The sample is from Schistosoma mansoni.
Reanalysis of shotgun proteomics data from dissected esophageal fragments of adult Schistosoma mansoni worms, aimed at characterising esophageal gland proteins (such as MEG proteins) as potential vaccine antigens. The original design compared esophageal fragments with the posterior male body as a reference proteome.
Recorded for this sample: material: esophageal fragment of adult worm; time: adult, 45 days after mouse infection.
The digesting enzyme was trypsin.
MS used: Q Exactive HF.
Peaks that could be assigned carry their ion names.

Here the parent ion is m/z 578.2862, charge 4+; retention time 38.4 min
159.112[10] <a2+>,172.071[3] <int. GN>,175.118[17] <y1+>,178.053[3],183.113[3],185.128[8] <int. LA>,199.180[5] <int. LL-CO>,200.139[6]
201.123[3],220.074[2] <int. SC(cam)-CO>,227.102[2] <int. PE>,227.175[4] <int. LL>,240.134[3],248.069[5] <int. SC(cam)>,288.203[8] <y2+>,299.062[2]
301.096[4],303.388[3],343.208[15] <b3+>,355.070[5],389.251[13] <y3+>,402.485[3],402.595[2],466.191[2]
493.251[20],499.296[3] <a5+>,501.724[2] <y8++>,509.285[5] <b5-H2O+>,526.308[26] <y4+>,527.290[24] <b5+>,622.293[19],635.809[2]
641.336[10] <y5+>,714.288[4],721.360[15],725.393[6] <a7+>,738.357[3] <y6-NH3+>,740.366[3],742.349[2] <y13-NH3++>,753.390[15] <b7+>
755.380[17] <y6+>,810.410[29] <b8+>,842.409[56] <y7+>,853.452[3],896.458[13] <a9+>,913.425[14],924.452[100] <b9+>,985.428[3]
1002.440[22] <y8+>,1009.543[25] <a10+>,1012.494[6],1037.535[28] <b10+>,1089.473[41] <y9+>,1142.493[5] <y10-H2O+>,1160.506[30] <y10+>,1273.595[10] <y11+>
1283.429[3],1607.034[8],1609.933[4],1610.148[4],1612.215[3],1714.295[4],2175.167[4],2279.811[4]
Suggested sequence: SVRPSPEGNLLASC(cam)SNDHTIR
Match confidence: 99%
Elemental formula: C94H156N32O34S | Calculated monoisotopic mass: 2309.1182 Da | Bonds covered: 16 of 20 | Neutral mass: 2309.116 Da | Order not shown by the fragments: S1-R3, P4-S5, P6-E7
Further peaks fit a co-eluting peptide: AKPQTEEEVVEGFNR, charge 3, m/z 578.29; its peaks: b2+ = 200.139, y4+ = 493.251, y5+ = 622.293, y6+ = 721.360, b8+ = 913.425, b9+ = 1012.494